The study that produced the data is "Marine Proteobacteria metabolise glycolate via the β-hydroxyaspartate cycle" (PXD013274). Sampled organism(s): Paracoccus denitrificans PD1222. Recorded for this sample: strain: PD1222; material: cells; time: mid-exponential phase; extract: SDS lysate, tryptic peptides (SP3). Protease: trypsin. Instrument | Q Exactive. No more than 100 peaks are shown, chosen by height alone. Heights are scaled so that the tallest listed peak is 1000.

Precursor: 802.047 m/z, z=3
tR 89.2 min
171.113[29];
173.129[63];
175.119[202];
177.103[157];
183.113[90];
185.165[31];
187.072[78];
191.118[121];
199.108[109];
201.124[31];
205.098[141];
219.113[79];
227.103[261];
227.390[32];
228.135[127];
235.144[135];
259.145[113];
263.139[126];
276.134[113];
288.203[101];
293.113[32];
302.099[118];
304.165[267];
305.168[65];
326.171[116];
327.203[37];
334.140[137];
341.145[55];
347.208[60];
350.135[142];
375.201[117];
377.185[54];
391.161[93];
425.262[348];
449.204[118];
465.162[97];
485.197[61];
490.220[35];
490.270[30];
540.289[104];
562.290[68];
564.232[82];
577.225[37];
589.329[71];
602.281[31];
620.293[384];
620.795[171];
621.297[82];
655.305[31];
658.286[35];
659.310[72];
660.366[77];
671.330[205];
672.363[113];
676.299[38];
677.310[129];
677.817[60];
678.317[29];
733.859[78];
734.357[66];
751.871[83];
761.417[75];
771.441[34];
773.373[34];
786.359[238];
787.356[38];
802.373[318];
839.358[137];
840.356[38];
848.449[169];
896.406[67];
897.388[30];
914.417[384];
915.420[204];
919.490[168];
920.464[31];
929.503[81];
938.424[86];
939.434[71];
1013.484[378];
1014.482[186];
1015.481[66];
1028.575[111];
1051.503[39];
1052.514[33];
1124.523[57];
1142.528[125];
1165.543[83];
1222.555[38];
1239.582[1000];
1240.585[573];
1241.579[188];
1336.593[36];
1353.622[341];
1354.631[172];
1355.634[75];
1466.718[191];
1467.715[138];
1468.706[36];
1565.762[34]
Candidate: VGFADGEYVLNPEVQDMDHLR, confident
Chemical formula: C105H158N28O35S | Theoretical neutral mass: 2403.1165 Da | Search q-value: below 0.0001 | Protein match: Polyribonucleotide nucleotidyltransferase (pnp, A1B5P9) | Location: 154-174 | Measured neutral mass: 2403.119 Da | Residues the ladder does not order: V1-G2, D5-E7
Interpreted peaks:
1239.58: y10
1240.59: y10 13C
620.29: y10^2+
914.42: y7
1013.48: y8
425.26: y3
1353.62: y11
304.17: b3
227.10: int(PE)
786.36: y6
671.33: y5
915.42: y7 13C
175.12: y1
1466.72: y12
1241.58: y10 13C2
1014.48: y8 13C
1354.63: y11 13C
620.80: y10^2+ 13C
177.10: int(GF-28)
350.14: int(GEY)
205.10: int(GF)
1467.72: y12 13C
334.14: int(FAD)
839.36: b8
235.14: int(YV-28)
677.31: y11^2+
228.14: int(LN)
263.14: int(YV)
1142.53: y9
191.12: int(FA-28)
449.20: y7-17^2+
302.10: int(DGE)
375.20: b4
326.17: int(PEV)
276.13: int(GFA)
199.11: int(PE-28)
540.29: y4
288.20: y2
465.16: int(DGEY)
391.16: int(GFAD)
938.42: b9
1165.54: b11
621.30: y10^2+ 13C2
219.11: int(FA)
187.07: int(AD)
733.86: y12^2+
1355.63: y11 13C2
939.43: b9 13C
896.41: y7-18
734.36: y12^2+ 13C
1015.48: y8 13C2
305.17: b3 13C
347.21: a4
677.82: y11^2+ 13C
1124.52: y19^2+
341.15: int(NPE)
1051.50: b10
840.36: b8 13C
676.30: b7
1222.56: y10-17
787.36: y6 13C
327.20: int(VLN)
1468.71: y12 13C2
1336.59: y11-17
658.29: b7-18
1565.76: y13
1052.51: b10 13C
293.11: int(EY)
897.39: y7-17
678.32: y11^2+ 13C2
Likely co-fragmented peptide: AISAFALTEPGAGSDVASTATLAER (3+, m/z 802.75): b5 490.27, y5 589.33, y6 660.37, y7 761.42, y8 848.45, y9 919.49